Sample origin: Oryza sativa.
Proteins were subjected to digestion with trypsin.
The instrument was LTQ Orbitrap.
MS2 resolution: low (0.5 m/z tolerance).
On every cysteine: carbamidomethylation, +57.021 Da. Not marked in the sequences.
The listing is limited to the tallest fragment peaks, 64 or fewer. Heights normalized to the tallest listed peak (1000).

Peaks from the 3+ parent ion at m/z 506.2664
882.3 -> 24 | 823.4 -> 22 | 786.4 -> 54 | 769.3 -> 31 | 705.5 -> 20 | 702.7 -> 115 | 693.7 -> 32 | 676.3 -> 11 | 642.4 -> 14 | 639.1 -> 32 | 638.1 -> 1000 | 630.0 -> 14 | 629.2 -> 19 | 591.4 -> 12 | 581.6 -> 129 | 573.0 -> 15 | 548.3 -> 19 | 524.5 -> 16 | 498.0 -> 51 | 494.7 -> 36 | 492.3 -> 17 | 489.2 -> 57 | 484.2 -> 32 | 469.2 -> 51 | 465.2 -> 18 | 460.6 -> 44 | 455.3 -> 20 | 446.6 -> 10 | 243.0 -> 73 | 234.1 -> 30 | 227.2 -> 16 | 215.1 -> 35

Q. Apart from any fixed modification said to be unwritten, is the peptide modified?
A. No reportable modification.

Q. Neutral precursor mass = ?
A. Neutral mass = 3 × (m/z − 1.00728) = 1515.777 Da.

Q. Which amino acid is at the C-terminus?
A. Lysine, K.

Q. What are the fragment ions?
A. 215.1 [a2] | 234.1 [y2] | 243.0 [b2] | 581.6 [y10++] | 638.1 [y11++] | 702.7 [y12++] | 705.5 [y6] | 786.4 [y7-H2O]

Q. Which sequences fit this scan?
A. LELNDKVNVEESK, probability 99%